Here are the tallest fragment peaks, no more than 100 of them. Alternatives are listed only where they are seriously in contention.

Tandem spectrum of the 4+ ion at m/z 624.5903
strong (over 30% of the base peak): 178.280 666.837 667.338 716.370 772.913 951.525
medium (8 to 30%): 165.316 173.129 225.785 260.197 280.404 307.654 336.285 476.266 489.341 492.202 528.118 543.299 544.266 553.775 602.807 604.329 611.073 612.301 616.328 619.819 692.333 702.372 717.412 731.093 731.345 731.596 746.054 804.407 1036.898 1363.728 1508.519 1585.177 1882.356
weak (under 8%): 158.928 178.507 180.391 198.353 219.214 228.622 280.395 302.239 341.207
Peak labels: 260.20 = y(2), 307.65 = b(5)++, 476.27 = y(8)++, 544.27 = b(10)-H2O++, 602.81 = b(11)++, 604.33 = y(5), 666.84 = b(12)++, 667.34 = b(12)++ isotope, 692.33 = int. PHITNE, 716.37 = b(13)++, 717.41 = y(6), 746.05 = b(20)+++, 772.91 = b(14)++, 951.53 = y(8)
Peptide call: ERRGDYLGGTVQVIPHITNELK, probability 0.90
Monoisotopic mass: 2494.3292 Da; Explained intensity: 49%; Bonds covered: 8 of 21; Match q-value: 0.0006; Species: Bacillus subtilis; Observed mass: 2494.332 Da

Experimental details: Sampled organism(s): Bacillus subtilis subsp. subtilis str. 168. Recorded for this sample: strain: 168; material: cells, soluble proteome; treatment: in-cell crosslinking with DSSO; extract: crosslinked peptides enriched by cation exchange and size exclusion chromatography. Protease: trypsin. Instrument used: Orbitrap Fusion Lumos.